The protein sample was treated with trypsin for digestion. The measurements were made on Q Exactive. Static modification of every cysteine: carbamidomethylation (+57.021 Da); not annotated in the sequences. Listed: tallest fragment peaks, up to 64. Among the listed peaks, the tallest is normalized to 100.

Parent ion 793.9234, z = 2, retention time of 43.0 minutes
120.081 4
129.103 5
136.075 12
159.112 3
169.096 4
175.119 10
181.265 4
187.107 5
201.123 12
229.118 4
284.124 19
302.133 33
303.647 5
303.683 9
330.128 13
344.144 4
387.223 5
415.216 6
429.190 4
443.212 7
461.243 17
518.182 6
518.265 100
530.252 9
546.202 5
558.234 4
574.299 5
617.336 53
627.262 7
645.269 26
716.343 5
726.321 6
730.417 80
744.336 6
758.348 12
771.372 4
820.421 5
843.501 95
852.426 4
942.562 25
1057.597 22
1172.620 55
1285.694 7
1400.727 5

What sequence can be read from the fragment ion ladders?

The 2+ precursor at m/z 793.9234 corresponds to a neutral mass of 1585.832 Da.

y ions in order from the C-terminus, measured from water plus a proton (19.018):
y1 175.119: +156.101 = R
y 461.243: +286.124 = unidentified residues
y 518.265: +57.022 = G
y 617.336: +99.071 = V
y 730.417: +113.081 = L/I
y 843.501: +113.084 = L/I
y 942.562: +99.061 = V
y 1057.597: +115.035 = D
y 1172.620: +115.023 = D
y 1285.694: +113.074 = L/I
y 1400.727: +115.033 = D
MH+ - last y ion: 186.11 = a mass that would fit S + V

b ladder from the N-terminus, baseline proton = 1.007:
b2 187.107: +186.100 = a mass that would fit S + V
b3 302.133: +115.026 = D
b4 415.216: +113.083 = L/I
b6 645.269: +230.053 = a gap consistent with D + D
b7 744.336: +99.067 = V

Together the steps give <186.100>DLDDVLLVG<286.124>R, with each open stretch written as its mass. Each L may be isoleucine.

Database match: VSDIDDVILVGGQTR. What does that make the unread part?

186.100: VS, 186.100 by calculation
286.124: GQT, 286.128 by calculation
Total: 1585.831 Da calculated, 1585.832 Da from the precursor.

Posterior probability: 99%
Fragment matches:
mz,ion
159.112,a2
169.096,b2-H2O
175.119,y1
187.107,b2
201.123,internal-DI-CO
229.118,internal-DI
284.124,b3-H2O
302.133,b3
330.128,internal-DDV
344.144,internal-DID
387.223,a4
415.216,b4
443.212,internal-IDDV
461.243,y4
518.265,y5
617.336,y6
627.262,b6-H2O
645.269,b6
716.343,a7
726.321,b7-H2O
730.417,y7
744.336,b7
843.501,y8
942.562,y9
1057.597,y10
1172.620,y11
1285.694,y12
1400.727,y13